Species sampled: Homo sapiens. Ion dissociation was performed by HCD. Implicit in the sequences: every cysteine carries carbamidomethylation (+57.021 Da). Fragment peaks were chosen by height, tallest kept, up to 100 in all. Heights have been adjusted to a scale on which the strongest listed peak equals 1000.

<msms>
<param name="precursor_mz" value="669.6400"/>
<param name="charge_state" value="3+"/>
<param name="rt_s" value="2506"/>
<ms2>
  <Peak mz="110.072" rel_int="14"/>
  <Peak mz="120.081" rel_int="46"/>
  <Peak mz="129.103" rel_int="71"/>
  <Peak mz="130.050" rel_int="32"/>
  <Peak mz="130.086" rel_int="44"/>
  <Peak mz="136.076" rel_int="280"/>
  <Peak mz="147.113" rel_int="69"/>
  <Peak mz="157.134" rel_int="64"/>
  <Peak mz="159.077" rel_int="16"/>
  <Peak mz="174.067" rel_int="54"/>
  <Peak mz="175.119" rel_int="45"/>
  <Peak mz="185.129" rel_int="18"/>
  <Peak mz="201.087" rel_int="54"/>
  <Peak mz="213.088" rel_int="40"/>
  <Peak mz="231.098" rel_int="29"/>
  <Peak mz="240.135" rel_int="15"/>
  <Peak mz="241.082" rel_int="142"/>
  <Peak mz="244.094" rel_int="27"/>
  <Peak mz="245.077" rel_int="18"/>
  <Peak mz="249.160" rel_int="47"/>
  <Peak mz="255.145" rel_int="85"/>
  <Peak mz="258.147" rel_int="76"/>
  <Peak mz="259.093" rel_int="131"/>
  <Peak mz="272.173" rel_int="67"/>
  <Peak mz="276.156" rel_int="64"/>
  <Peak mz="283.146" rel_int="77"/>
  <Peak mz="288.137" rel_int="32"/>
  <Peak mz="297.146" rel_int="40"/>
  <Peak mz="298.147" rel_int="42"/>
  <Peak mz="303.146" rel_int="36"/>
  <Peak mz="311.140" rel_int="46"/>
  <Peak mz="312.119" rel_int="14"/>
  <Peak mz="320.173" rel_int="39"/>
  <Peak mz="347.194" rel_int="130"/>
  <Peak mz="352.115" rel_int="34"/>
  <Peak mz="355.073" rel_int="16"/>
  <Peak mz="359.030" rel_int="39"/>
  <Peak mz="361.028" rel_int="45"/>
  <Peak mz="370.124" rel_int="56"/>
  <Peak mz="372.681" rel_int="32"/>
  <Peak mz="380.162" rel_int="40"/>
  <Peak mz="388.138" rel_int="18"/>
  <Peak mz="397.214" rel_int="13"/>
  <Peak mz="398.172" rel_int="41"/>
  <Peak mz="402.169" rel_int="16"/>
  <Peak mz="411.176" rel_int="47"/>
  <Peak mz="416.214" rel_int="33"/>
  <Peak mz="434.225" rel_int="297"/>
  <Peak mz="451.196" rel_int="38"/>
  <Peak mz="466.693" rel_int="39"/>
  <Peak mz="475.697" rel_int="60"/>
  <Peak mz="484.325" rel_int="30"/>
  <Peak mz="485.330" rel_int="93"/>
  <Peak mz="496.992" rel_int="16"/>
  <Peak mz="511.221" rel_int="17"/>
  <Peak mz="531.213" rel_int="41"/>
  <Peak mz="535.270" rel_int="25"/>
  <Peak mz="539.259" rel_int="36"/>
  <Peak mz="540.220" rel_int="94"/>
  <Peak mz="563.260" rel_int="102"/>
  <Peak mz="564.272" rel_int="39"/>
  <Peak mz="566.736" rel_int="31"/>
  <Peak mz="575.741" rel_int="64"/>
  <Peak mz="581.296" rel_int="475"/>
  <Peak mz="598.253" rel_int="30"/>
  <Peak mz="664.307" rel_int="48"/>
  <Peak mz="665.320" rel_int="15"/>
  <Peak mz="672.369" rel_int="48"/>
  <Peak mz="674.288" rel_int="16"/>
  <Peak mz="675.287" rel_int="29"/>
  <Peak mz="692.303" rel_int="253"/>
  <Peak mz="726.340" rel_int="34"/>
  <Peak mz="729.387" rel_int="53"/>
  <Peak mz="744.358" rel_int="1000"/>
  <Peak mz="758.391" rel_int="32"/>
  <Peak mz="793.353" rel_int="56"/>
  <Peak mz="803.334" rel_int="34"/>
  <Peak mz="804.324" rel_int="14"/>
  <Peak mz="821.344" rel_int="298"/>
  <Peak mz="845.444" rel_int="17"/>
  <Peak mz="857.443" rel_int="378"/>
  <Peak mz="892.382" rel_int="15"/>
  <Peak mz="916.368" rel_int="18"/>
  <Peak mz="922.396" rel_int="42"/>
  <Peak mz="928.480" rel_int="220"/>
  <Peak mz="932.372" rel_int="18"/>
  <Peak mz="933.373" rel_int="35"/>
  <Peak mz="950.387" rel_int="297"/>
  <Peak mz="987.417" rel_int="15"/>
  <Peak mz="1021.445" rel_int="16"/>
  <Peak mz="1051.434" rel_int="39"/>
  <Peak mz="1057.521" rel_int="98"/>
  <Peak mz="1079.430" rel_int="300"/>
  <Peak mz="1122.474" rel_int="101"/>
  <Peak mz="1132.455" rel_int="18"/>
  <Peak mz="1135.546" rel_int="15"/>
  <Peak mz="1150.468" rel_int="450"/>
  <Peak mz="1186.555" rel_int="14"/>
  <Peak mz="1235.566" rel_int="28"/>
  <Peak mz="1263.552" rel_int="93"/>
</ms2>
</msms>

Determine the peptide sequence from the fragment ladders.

Neutral precursor mass: 2005.898 Da, from m/z 669.6400 at charge 3+.

y series, reading in from the C-terminus, initial value water plus a proton (19.018):
y1 147.113: +128.095 = K
y2 276.156: +129.043 = E
y3 347.194: +71.038 = A
y4 434.225: +87.031 = S
y5 581.296: +147.071 = F
y6 744.358: +163.062 = Y
y7 857.443: +113.085 = L/I
y8 928.480: +71.037 = A
y9 1057.521: +129.041 = E
Going from the last y ion to the whole peptide (MH+): 949.38 = a gap of unknown composition

b series from the N-terminal end, starting value H+ (1.007):
b2 320.173: +319.166 = possibly R + Y (order not shown)
b4 563.260: +243.087 = possibly D + Q, or E + N, or G + W (order not shown)
b5 692.303: +129.043 = E
b6 821.344: +129.041 = E
b7 950.387: +129.043 = E
b8 1079.430: +129.043 = E
b9 1150.468: +71.038 = A
b10 1263.552: +113.084 = L/I

What the steps support is <gap 319.166><gap 243.087>EEEEALYFSAEK; they leave the rest open. I and L are not distinguished.

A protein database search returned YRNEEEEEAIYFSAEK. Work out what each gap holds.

YR weighs 319.164, for the gap of 319.166.
NE weighs 243.086, for the gap of 243.087.
Peptide mass: 2005.891 Da (calculated).

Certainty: 0.99
Marked peaks:
120.081: immonium F
129.103: y1-H2O
130.086: y1-NH3
136.076: immonium Y
147.113: y1
157.134: int. AI-CO
159.077: int. SA
185.129: int. AI
201.087: int. EA
231.098: int. EE-CO
241.082: int. EE-H2O
244.094: int. NE
258.147: y2-H2O
259.093: int. EE
276.156: y2
283.146: int. YF-CO
303.146: b2-NH3
311.140: int. YF
320.173: b2
347.194: y3
370.124: int. EEE-H2O
372.681: y6 2+
380.162: int. YFS-H2O
388.138: int. EEE
398.172: int. YFS
402.169: b6-H2O 2+
411.176: b6 2+
416.214: y4-H2O
434.225: y4
466.693: b7-H2O 2+
475.697: b7 2+
531.213: b8-H2O 2+
540.220: b8 2+
563.260: b4
564.272: y5-NH3
566.736: b9-H2O 2+
575.741: b9 2+
581.296: y5
664.307: a5
674.288: b5-H2O
692.303: b5
744.358: y6
793.353: a6
803.334: b6-H2O
804.324: b6-NH3
821.344: b6
857.443: y7
922.396: b15-NH3 2+
928.480: y8
932.372: b7-H2O
950.387: b7
1051.434: a8
1057.521: y9
1079.430: b8
1122.474: a9
1132.455: b9-H2O
1150.468: b9
1263.552: b10